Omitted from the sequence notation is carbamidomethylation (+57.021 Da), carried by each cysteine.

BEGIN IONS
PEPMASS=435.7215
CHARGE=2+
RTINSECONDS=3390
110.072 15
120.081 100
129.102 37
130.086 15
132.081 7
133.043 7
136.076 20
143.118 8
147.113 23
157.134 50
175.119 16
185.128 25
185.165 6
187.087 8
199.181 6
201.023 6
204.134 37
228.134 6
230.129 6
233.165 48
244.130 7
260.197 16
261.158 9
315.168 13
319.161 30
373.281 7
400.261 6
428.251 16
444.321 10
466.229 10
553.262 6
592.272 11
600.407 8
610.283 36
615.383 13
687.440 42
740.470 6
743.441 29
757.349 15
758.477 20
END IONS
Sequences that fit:
1) LFGSFN[Deamidated]GK | 99%
Elemental formula: C41H59N9O12
Intensity explained: 50%
Backbone bonds with an ion: 7 of 7
Taxon: Tenebrio molitor
Neutral mass: 869.428 Da
Order taken from the database: none
Marked peaks:
120.081,imm(F)
129.102,y1-H2O
130.086,y1-NH3
147.113,y1
204.134,y2
233.165,a2
261.158,b2
319.161,y3
466.229,y4
553.262,y5
592.272,y6-H2O
610.283,y6
757.349,y7

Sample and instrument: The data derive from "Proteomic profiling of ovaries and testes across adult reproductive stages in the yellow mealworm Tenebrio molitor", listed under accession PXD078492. The origin of the sample is Tenebrio molitor. The sample was digested using trypsin. Fragmentation was carried out by HCD, with Q Exactive HF as the instrument.